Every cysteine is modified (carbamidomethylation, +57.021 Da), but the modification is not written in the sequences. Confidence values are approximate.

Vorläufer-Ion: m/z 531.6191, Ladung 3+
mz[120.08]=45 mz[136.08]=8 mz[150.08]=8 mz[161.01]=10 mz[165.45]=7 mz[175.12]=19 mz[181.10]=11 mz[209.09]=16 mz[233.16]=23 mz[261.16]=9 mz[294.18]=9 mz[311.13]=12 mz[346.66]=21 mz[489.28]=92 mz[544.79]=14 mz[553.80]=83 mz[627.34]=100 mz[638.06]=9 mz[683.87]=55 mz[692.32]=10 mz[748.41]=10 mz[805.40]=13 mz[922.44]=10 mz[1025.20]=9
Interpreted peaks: y_1+ +R at 175.12, y_8++ at 489.28, y_9++ +E at 553.80, y_10++ +F at 627.34, y_11++ +L at 683.87, y_9-H2O++ at 544.79, b_2-H2O+ at 209.09, LF-CO internal at 233.16, LF internal at 261.16, immonium F at 120.08, immonium Y at 136.08
Peptide matches: {"EPLFEGYIEALRR": 0.90}
Error: -0.2 ppm | Matched intensity: 77% | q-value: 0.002 | Residues the ladder does not order: E1-P2, G6-R12

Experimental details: Sample details: strain: C57BL/6J; material: feces; treatment: 20% casein protein diet. Digest: trypsin. Fragmentation: HCD; instrument: Q Exactive HF.